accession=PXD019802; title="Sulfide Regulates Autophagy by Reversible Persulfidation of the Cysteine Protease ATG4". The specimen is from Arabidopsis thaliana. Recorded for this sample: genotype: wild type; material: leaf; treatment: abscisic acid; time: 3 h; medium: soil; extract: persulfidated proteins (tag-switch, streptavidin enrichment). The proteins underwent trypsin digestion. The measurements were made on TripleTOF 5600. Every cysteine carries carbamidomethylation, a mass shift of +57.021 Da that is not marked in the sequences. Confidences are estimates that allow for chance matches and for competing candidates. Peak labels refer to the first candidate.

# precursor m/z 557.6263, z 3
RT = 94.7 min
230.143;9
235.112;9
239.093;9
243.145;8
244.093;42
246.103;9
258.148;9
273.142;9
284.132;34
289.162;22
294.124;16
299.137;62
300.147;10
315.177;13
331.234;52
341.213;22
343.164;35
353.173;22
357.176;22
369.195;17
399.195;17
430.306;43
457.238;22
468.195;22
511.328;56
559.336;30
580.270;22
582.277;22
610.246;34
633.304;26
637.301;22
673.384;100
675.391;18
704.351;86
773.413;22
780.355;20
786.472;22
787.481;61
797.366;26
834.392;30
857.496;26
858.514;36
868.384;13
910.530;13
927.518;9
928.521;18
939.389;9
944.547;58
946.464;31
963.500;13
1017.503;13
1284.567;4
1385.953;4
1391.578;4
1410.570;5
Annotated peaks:
y3: 331.234
y4: 430.306
y5: 559.336
y6: 673.384
y7: 786.472
y8: 857.496
y9: 944.547
y9-17: 927.518
b5-18: 610.246
a2: 299.137
NEV internal: 343.164
LNE internal: 357.176
Best match: YYAETVSALNEVLAK (confident)
Monoisotopic mass: 1669.8563 Da; Matched intensity: 36%; Cleavages seen: 7 of 14; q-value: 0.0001; Measured neutral mass: 1669.857 Da